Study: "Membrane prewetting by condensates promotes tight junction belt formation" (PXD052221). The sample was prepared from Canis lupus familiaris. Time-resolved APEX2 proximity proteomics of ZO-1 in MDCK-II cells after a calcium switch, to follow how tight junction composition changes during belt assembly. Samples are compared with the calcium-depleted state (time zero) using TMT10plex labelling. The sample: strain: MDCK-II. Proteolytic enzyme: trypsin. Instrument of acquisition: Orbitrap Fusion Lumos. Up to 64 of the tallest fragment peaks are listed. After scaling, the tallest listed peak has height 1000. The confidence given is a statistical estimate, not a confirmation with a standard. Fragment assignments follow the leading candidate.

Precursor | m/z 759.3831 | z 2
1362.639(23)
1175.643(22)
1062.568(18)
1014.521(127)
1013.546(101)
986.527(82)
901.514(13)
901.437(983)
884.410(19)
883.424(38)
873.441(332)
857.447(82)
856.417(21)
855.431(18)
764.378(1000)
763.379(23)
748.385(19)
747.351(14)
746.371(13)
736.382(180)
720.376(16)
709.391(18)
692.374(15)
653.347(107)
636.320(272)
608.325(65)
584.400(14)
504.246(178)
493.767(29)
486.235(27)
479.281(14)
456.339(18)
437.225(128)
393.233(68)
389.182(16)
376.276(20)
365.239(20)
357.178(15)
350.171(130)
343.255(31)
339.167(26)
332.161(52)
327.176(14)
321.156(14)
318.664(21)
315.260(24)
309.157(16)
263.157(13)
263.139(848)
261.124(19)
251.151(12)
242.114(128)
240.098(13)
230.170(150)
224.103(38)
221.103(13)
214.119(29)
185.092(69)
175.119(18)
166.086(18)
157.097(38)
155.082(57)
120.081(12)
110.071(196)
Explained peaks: immonium H at 110.07 | immonium F at 120.08 | internal-PG at 155.08 | internal-SP-CO at 157.10 | y1 at 166.09 | internal-SP at 185.09 | internal-PGS-H2O at 224.10 | tag ion at 230.17 | internal-PGS at 242.11 | internal-HI at 251.15 | y2 at 263.14 | y3-H2O at 332.16 | internal-PGSP at 339.17 | y3 at 350.17 | a1 at 365.24 | y4-H2O at 389.18 | b1 at 393.23 | a2 at 479.28 | y5-H2O at 486.24 | y5 at 504.25 | a3 at 608.33 | b3 at 636.32 | y7-H2O at 736.38 | b4-H2O at 746.37 | b4-NH3 at 747.35 | b4 at 764.38 | a5 at 873.44 | b5-H2O at 883.42 | b5-NH3 at 884.41 | b5 at 901.44 | a6 at 986.53 | b6 at 1014.52
First choice: (tmt)-YNEQHIPGSPF
Confidence: 0.99
Could also be: nothing close
Mods: a TMT 6/10/11-plex tag on the N-terminus | Formula: C67[13C]4H101N16[15N]O20 | Precursor mass error: +0.2 ppm | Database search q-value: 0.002 | Observed mass: 1516.752 Da